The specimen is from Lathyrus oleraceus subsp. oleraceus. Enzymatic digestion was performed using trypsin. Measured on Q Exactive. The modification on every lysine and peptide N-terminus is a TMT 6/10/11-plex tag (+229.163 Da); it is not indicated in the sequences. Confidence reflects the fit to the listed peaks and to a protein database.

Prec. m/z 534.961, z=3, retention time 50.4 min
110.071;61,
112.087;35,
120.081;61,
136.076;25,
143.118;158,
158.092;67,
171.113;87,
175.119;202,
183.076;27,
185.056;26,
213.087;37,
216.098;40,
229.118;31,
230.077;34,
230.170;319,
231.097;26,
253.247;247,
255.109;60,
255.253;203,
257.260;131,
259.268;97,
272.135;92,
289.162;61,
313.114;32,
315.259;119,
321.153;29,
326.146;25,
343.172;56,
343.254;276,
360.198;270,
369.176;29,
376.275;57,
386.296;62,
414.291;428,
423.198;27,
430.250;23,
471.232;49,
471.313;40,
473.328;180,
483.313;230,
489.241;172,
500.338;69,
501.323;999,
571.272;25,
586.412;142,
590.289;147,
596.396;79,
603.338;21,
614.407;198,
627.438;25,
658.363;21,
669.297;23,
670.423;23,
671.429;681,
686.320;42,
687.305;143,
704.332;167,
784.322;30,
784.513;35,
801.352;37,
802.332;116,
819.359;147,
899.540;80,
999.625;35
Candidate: LASIGLDNTEANR (very high, 99%)
Calculated monoisotopic mass: 1601.8576 Da | Matched intensity: 80% | Bonds covered: 12 of 12 | Source protein: Fructose-bisphosphate aldolase (KIW84_065976, A0A9D4WGV9) | Protein positions: 75-87 | Species: Pisum sativum | Measured neutral mass: 1601.861 Da | Residues whose order the peaks leave open: none
Annotated peaks:
imm(R-NH3): 112.087
IG-CO internal: 143.118
y1-NH3: 158.092
IG internal: 171.113
y1: 175.119
TE-H2O internal: 213.087
NT internal: 216.098
LD internal: 229.118
DN internal: 230.077
tag ion: 230.170
TE internal: 231.097
y2-NH3: 272.135
y2: 289.162
a1: 315.259
y3-NH3: 343.172
b1: 343.254
y3: 360.198
a2: 386.296
b2: 414.291
y4-H2O: 471.232
a3: 473.328
b3-H2O: 483.313
y4: 489.241
b3: 501.323
a4: 586.412
y5: 590.289
b4-H2O: 596.396
b4: 614.407
b5: 671.429
y6-H2O: 686.320
y6-NH3: 687.305
y6: 704.332
b6: 784.513
y7-H2O: 801.352
y7-NH3: 802.332
y7: 819.359
b7: 899.540